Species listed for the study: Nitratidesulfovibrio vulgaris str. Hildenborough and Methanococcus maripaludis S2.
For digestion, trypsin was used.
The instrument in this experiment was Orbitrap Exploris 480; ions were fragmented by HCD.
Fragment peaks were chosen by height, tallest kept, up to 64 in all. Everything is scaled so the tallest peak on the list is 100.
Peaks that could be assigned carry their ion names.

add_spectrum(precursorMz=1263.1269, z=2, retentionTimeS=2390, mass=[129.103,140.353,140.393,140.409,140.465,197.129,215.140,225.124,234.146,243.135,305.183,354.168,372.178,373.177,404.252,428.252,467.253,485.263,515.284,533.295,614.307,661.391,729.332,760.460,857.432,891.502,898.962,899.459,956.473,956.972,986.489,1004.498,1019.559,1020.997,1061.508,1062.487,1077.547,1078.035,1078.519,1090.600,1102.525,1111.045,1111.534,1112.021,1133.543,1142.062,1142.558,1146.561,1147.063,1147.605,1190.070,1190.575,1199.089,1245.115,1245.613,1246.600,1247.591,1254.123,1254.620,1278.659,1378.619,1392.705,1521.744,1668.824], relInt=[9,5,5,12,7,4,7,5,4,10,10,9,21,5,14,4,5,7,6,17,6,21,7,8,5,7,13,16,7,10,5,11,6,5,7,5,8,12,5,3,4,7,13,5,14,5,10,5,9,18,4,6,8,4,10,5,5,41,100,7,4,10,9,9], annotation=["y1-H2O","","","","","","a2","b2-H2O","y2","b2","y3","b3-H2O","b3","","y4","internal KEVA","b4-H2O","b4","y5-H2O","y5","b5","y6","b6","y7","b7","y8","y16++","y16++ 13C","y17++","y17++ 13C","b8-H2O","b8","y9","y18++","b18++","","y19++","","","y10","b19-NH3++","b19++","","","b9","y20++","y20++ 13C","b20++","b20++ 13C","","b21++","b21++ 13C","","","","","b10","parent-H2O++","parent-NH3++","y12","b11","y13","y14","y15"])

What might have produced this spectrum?
EIELEDKFENMGAQMVKEVASK - 0.99

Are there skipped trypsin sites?
The count is 2, after K7 and K17.

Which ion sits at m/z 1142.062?
That's y20++ at m/z 1142.062, in other words the last 20 residues (ELEDKFENMGAQMVKEVASK), charge 2+.